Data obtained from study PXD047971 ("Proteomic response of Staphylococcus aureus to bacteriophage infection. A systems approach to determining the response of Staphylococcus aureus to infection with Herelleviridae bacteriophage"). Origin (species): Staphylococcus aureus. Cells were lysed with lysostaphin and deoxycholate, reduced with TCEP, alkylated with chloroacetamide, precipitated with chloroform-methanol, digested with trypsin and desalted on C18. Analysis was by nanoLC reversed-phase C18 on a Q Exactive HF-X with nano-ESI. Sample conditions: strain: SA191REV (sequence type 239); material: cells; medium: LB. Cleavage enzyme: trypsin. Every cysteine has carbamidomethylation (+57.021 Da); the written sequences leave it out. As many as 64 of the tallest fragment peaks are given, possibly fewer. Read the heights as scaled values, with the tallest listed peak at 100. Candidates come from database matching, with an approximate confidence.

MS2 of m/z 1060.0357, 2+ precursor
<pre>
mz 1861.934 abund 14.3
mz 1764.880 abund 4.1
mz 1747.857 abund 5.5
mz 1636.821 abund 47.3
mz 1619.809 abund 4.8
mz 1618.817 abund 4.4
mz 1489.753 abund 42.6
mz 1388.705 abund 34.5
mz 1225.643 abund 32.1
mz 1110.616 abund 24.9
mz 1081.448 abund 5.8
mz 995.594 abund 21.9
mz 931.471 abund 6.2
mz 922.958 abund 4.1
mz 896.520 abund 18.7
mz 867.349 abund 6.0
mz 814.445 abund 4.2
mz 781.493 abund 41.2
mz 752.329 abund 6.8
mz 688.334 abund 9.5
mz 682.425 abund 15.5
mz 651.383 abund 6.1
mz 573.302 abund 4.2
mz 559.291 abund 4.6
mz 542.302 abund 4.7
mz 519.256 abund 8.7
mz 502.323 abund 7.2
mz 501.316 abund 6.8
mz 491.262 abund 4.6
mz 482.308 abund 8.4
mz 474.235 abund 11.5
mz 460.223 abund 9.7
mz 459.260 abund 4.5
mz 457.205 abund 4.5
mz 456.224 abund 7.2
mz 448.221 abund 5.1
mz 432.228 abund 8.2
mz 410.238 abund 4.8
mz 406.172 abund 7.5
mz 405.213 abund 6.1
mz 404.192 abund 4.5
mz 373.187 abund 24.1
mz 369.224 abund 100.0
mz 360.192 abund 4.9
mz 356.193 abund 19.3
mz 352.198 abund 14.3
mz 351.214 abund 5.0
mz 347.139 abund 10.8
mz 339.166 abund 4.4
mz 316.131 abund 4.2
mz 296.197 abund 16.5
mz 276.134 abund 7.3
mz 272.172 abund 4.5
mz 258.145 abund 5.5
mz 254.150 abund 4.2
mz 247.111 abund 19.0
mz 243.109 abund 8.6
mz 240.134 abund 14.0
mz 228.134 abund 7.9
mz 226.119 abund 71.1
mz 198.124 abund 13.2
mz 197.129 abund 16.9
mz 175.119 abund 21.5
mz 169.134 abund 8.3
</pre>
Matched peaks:
369.224 → y(3)
226.119 → internal PQ
1636.821 → y(14)
1489.753 → y(13)
781.493 → y(7)
1388.705 → y(12)
1225.643 → y(11)
1110.616 → y(10)
373.187 → internal PQF
995.594 → y(9)
175.119 → y(1)
896.520 → y(8)
682.425 → y(6)
352.198 → y(3)-NH3
1861.934 → y(16)
240.134 → b(2)-H2O
198.124 → internal PQ-CO
474.235 → internal PQFT
482.308 → y(4)
276.134 → internal QF
752.329 → internal PQFTYD
931.471 → y(16)(2+)
1747.857 → y(15)-NH3
258.145 → b(2)
351.214 → y(3)-H2O
1619.809 → y(14)-NH3
272.172 → y(2)
1618.817 → y(14)-H2O
922.958 → y(16)-NH3(2+)
1764.880 → y(15)
Peptide: EKPQFTYDDVDVSLIPPR
Assignment confidence: 99%
Other possibilities: n/a
Modifications: none
Monoisotopic mass: 2118.0633 Da
Error: -3.1 ppm
Cleavages seen: 15 of 17
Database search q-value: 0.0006
Peptide ends: one end was not made by the enzyme